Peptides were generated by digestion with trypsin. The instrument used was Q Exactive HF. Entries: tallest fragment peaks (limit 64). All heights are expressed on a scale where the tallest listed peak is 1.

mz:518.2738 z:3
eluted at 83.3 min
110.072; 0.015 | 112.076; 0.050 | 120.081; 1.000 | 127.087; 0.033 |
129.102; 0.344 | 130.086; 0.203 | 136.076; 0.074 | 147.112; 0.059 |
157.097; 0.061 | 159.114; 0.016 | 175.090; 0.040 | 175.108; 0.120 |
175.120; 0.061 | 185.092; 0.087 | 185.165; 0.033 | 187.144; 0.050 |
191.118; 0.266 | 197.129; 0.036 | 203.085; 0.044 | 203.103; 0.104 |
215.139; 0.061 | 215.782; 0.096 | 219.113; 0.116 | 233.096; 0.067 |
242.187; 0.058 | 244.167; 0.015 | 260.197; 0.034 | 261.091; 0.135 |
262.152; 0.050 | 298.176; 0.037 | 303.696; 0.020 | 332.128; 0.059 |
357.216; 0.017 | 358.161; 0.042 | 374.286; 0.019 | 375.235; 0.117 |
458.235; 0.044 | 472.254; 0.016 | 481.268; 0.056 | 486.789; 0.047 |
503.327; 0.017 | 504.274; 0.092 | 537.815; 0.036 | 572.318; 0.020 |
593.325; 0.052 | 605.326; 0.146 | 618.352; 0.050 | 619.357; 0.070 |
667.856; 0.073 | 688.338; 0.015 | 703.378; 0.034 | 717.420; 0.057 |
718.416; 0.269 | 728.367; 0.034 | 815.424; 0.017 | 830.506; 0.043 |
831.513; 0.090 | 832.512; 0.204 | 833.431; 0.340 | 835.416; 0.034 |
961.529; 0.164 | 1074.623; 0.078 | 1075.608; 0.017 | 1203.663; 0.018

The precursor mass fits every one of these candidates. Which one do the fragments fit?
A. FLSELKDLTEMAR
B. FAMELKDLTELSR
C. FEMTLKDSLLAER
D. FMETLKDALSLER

B, peptide FAMELKDLTELSR. Number of matched b and y ions: 4 for A, 16 for B, 2 for C and 3 for D.

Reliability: 0.99
Explained peaks:
120.081 → imm F
175.090 → internal AM-CO
175.120 → y1
187.144 → internal LT-CO
191.118 → a2
197.129 → internal LT-H2O
203.085 → internal AM
215.139 → internal LT
219.113 → b2
233.096 → internal ME-CO
242.187 → internal LK
261.091 → internal ME
262.152 → y2
332.128 → internal AME
357.216 → internal LKD
375.235 → y3
481.268 → y8 2+
504.274 → y4
537.815 → y9 2+
593.325 → y10-H2O 2+
605.326 → y5
667.856 → y11 2+
703.378 → y12 2+
718.416 → y6
815.424 → y7-H2O
833.431 → y7
835.416 → b7
961.529 → y8
1074.623 → y9
1203.663 → y10